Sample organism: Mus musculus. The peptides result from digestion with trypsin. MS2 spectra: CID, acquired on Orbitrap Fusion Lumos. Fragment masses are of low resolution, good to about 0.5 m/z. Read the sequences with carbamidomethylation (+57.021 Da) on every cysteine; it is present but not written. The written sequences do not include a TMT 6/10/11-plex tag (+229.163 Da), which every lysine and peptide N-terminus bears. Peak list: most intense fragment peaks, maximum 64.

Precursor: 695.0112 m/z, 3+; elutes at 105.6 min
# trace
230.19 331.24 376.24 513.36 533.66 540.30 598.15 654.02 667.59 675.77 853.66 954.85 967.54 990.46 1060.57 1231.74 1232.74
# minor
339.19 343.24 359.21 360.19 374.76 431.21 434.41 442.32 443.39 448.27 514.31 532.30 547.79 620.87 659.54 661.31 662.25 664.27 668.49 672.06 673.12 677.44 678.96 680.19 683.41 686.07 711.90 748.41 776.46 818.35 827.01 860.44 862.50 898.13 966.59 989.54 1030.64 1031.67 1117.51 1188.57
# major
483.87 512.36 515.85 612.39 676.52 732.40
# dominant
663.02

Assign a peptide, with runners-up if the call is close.
FYHAFAGAEQAETAANR [99%]

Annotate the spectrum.
532.30 y5, 661.31 y6, 331.24 y6++, 732.40 y7, 860.44 y8, 989.54 y9, 1060.57 y10, 1117.51 y11, 1188.57 y12, 668.49 y13++, 540.30 b2, 339.19 b3++, 748.41 b4, 374.76 b4++, 448.27 b5++, 966.59 b6, 483.87 b6++, 547.79 b8++, 612.39 b9++, 676.52 b10++, 711.90 b11++, 776.46 b12++, 827.01 b13++, 862.50 b14++, 898.13 b15++, 343.24 y3-NH3, 514.31 y5-H2O, 512.36 a2 or b7++, 662.25 y6 iso1, 967.54 b6 iso1, 990.46 y9 iso1

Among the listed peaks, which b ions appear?
b2, b3, b4, b5, b6, b8, b9, b10, b11, b12, b13, b14 and b15.

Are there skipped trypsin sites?
Zero missed sites.